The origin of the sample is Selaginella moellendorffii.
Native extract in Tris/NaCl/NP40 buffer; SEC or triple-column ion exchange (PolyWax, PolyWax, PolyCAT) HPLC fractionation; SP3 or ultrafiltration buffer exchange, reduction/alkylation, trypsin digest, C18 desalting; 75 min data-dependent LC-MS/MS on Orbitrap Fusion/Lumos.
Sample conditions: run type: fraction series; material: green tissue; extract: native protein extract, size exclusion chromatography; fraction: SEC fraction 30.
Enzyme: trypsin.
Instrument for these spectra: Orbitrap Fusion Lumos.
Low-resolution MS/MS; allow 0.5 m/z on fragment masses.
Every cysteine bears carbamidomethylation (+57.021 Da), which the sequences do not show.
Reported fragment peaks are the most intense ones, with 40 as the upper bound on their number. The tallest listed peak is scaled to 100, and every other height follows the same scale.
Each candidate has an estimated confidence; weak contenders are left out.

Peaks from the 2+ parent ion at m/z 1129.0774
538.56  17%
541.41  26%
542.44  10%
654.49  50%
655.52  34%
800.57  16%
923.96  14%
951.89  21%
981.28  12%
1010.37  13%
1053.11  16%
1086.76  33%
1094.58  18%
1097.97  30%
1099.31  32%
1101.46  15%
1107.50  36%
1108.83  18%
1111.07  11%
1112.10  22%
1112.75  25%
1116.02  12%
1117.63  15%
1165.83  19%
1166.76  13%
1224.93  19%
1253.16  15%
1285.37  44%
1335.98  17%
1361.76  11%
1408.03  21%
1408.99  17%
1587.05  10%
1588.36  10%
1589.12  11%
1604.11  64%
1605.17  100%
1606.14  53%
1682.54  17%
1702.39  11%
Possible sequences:
1. (-17.03)-QPFGQIPVLENEGLTLFESR | fairly high
PTMs: cyclisation to pyroglutamate on the N-terminus
Calculated monoisotopic mass: 2256.1426 Da
Explained intensity: 30%
Bond coverage: 7 of 19
Protein match: glutathione transferase (SELMODRAFT_142654, D8R0M0)
Location: 49-68
Protein's organism: Selaginella moellendorffii
Interpreted peaks:
1604.11 → y14
654.49 → b6
541.41 → b5
1408.03 → y12
951.89 → y17²⁺
1165.83 → y10
538.56 → y4
1408.99 → y12 iso1
1335.98 → b12
1166.76 → y10 iso1
1587.05 → y14-NH3
542.44 → b5 iso1